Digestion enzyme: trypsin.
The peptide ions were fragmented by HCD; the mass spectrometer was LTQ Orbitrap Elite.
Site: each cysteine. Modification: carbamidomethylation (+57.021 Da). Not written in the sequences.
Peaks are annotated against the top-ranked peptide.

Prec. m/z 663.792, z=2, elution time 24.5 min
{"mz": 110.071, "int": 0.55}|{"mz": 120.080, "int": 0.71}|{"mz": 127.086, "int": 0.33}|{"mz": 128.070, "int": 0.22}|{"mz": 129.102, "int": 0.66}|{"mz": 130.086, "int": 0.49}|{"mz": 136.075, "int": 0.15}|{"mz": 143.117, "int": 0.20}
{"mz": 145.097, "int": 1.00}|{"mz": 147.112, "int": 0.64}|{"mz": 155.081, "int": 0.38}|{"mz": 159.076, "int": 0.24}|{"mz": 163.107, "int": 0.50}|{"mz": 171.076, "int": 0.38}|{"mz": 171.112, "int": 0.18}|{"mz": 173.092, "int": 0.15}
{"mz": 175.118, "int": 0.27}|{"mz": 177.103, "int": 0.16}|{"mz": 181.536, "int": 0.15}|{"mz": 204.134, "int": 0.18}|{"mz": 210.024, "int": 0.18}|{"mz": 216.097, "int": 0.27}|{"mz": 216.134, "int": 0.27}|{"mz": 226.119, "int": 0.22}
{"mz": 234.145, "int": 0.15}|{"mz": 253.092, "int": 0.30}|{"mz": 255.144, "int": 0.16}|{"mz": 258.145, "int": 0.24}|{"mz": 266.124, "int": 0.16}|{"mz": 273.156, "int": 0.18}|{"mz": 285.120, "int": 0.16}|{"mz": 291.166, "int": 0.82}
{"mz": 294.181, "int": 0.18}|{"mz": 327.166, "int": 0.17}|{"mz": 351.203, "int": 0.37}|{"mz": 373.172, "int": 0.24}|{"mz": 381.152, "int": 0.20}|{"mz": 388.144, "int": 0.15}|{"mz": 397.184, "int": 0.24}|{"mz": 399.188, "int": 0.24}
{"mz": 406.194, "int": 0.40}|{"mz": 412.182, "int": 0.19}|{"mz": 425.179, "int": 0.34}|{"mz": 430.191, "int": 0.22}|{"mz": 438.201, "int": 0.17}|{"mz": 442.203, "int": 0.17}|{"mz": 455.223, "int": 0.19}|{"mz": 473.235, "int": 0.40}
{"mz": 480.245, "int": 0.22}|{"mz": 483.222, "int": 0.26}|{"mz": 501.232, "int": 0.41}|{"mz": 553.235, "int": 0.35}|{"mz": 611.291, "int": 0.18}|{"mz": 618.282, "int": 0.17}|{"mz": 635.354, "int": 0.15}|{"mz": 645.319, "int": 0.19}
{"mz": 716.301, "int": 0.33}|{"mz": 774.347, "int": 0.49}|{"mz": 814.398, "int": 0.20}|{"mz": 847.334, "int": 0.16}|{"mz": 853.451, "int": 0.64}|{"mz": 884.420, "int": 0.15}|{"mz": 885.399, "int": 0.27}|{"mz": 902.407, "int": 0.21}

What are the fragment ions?
147.112 [y1+]; 294.181 [y2+]; 351.203 [y3+]; 480.245 [y4+]; 611.291 [y5+]; 774.347 [y6+]; 902.407 [y7+]; 173.092 [b2+]; 425.179 [b4+]; 553.235 [b5+]; 716.301 [b6+]; 847.334 [b7+]; 129.102 [y1-H2O+]; 130.086 [y1-NH3+]; 155.081 [b2-H2O+]; 145.097 [a2+]; 397.184 [a4+]; 381.152 [int. DHQ]; 110.071 [H immonium]; 120.080 [F immonium]; 136.075 [Y immonium]

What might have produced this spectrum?
TADHQYMEGFK
Reliability: 0.99

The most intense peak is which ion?
It is a2+ at m/z 145.097: the first 2 residues (TA), charge 1+, minus CO.

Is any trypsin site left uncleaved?
Missed sites: 0.